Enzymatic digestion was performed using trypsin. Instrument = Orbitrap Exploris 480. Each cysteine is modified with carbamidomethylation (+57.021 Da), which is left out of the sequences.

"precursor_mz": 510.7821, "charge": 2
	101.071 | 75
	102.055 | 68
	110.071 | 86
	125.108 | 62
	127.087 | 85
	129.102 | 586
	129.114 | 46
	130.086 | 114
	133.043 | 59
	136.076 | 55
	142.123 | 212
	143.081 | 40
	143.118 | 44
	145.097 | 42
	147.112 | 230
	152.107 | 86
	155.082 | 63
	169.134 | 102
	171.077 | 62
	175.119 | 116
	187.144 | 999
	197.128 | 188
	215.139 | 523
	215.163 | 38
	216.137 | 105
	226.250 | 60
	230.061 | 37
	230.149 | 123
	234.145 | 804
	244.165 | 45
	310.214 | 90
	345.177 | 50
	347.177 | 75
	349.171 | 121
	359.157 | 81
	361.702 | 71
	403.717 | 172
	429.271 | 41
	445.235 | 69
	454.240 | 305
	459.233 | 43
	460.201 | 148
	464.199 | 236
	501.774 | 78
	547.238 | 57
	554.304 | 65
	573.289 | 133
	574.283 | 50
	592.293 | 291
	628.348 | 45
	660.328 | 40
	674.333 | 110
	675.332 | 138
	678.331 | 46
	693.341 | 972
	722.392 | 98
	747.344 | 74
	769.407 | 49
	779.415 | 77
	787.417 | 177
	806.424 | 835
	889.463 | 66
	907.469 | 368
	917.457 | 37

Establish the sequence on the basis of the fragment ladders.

At charge 2+, a precursor m/z of 510.7821 gives a neutral mass of 1019.550 Da.

The y ions, taken from the C-terminus, build up from water plus a proton (19.018):
y1 147.112: +128.094 = K
y2 234.145: +87.033 = S
y3 349.171: +115.026 = maybe D
y4 464.199: +115.028 = D
y5 592.293: +128.094 = K
y6 693.341: +101.048 = T
y7 806.424: +113.083 = L/I
y8 907.469: +101.045 = T
From the final y ion to the whole peptide (MH+): 113.09 = L/I

Take a proton (1.007) as the start and read the b series from the N-terminus:
b2 215.139: +214.132 = a gap that fits L/I + T (order open)
b4 429.271: +214.132 = a gap that fits L/I + T (order open)
b? 787.417: +358.146 = residues left unassigned
Final b -> MH+ less water: 215.13 = a gap that fits K + S (order open)

Partial sequence: LTLTKD[gap 115.026]SK. Read L as L or I.

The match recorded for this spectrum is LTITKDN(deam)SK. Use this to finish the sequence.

N(deam) weighs 115.027, for the gap of 115.026.
Whole peptide: calculated 1019.550 Da, measured 1019.550.

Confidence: 99%
Peak annotations:
y1	147.112
y2	234.145
y3	349.171
y4	464.199
y5	592.293
y6	693.341
y6^2	347.177
y7	806.424
y7^2	403.717
y8	907.469
y8^2	454.240
b2	215.139
b4	429.271
b7	787.417
y1-H2O	129.102
y1-NH3	130.086
y2-H2O	216.137
y5-H2O	574.283
y6-H2O	675.332
y8-H2O	889.463
y8-H2O^2	445.235
b2-H2O	197.128
b3-H2O	310.214
b7-H2O	769.407
a2	187.144
precursor-H2O^2	501.774
TK internal	230.149
TKD internal	345.177
KDN(deam) internal	359.157
TKDN(deam) internal	460.201